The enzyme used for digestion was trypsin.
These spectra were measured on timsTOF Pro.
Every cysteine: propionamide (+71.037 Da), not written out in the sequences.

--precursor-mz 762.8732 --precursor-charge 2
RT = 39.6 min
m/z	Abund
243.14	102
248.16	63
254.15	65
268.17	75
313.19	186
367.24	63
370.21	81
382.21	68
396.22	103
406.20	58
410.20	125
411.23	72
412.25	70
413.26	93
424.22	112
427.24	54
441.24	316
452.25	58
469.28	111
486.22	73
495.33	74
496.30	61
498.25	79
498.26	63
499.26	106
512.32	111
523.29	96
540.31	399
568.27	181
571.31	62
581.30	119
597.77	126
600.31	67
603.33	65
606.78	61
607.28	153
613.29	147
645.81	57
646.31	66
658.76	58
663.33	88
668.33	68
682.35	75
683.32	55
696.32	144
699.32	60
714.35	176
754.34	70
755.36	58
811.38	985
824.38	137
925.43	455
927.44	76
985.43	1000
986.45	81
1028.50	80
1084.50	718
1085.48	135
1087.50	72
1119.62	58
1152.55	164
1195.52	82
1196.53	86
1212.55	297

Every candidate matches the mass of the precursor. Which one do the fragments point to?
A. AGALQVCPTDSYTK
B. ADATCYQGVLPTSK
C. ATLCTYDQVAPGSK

The peptide is AGALQVCPTDSYTK (A). b and y ion matches: 14 for A, 0 for B and 0 for C.

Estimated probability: 99%
Interpreted peaks: y2+ 248.16, b4+ 313.19, internal GALQ 370.21, y3+ 411.23, internal ALQV 412.25, b5-NH3+ 424.22, b5+ 441.24, y4+ 498.25, a6+ 512.32, b6-NH3+ 523.29, b6+ 540.31, y10-H2O++ 597.77, y10++ 606.78, y5+ 613.29, y11++ 663.33, y6-H2O+ 696.32, b7+ 714.35, y7+ 811.38, y8+ 985.43, y9+ 1084.50, y10-NH3+ 1195.52, y10-NH3+ M+1 1196.53, y10+ 1212.55
Further peaks fit a co-eluting peptide: EIENLTQQYEEK (2+, m/z 762.37): b4+ 486.22, y4+ 568.27, y6+ 824.38, y7+ 925.43, y9+ 1152.55